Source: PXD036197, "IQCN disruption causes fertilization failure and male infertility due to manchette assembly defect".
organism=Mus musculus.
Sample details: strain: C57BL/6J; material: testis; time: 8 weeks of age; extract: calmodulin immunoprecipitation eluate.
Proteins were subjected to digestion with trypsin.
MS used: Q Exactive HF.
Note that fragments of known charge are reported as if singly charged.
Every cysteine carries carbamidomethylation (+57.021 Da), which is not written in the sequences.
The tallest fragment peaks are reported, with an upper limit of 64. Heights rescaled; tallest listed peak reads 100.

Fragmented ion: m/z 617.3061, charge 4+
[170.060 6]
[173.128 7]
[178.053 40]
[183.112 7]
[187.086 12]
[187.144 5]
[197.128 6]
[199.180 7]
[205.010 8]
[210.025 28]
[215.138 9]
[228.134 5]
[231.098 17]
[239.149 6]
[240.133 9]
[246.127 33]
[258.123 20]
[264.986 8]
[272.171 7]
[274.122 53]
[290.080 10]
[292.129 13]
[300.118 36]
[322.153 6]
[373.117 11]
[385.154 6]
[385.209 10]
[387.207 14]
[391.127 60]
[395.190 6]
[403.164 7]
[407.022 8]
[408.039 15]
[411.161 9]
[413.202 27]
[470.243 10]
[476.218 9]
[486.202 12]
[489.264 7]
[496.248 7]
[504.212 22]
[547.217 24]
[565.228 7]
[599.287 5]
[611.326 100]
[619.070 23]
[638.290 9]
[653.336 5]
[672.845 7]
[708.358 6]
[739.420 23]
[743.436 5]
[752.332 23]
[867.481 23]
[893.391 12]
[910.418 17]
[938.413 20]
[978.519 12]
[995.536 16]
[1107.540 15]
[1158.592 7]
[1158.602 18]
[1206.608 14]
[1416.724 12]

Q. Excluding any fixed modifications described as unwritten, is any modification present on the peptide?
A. No, there is none to report.

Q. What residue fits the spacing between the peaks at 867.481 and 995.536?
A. The residue matching the gap of 128.055 is glutamine (Q), residue mass 128.059.

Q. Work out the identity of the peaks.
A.
272.17  y2 +PR
611.33  y6
739.42  y7 +K
867.48  y8 +Q
995.54  y9 +Q
1158.60  y10 +Y
672.85  y11²⁺ +W
708.36  y12²⁺ +A
411.16  b4
638.29  b6 +IN
752.33  b7 +N
938.41  b8 +W
978.52  y9-NH3
910.42  a8

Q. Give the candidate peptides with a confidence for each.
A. ASDHINNWLAWYQQKPGNAPR (prob. 99%)

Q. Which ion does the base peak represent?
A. That's y6 at m/z 611.326, in other words the last 6 residues (PGNAPR), charge 1+.

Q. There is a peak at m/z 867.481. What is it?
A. m/z 867.481 corresponds to y8, i.e. the last 8 residues (QKPGNAPR), charge 1+.